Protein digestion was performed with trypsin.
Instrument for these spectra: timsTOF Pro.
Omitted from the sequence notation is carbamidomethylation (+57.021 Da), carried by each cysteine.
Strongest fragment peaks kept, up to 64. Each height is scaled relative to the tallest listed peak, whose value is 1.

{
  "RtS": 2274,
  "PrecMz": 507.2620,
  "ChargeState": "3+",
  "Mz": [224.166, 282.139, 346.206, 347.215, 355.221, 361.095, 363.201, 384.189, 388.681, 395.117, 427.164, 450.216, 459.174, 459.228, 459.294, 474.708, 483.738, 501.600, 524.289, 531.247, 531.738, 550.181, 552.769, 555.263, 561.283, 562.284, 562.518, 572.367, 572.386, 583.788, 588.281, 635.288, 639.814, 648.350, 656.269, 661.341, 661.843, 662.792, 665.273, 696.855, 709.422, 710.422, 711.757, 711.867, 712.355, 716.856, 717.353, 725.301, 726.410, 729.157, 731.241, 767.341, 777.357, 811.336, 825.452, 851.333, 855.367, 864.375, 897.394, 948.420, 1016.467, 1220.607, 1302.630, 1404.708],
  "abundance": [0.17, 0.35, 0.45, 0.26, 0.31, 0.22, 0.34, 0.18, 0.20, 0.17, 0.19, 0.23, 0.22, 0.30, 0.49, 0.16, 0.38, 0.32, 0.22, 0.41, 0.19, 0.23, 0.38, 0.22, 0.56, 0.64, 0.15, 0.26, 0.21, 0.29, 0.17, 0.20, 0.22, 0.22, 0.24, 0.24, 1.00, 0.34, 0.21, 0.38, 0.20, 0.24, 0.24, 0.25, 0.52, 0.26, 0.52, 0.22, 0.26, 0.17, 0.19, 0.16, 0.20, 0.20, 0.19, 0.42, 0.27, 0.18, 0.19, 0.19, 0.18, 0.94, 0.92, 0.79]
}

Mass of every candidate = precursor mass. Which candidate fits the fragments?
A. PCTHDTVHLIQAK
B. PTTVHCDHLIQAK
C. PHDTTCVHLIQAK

B, namely PTTVHCDHLIQAK. Ion types: b and y; matched: 10 for A, 13 for B and 10 for C.

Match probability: 99%
Identified fragments: [(346.206, "y3"), (355.221, "y6^2"), (459.294, "y4"), (474.708, "b8^2"), (483.738, "y8-18^2"), (531.247, "b9^2"), (550.181, "HCDH internal"), (552.769, "y9-17^2"), (561.283, "y9^2"), (572.386, "y5"), (661.341, "y11^2"), (709.422, "y6"), (711.867, "y12^2"), (811.336, "b7"), (1220.607, "y10"), (1302.630, "b11"), (1404.708, "y12-18")]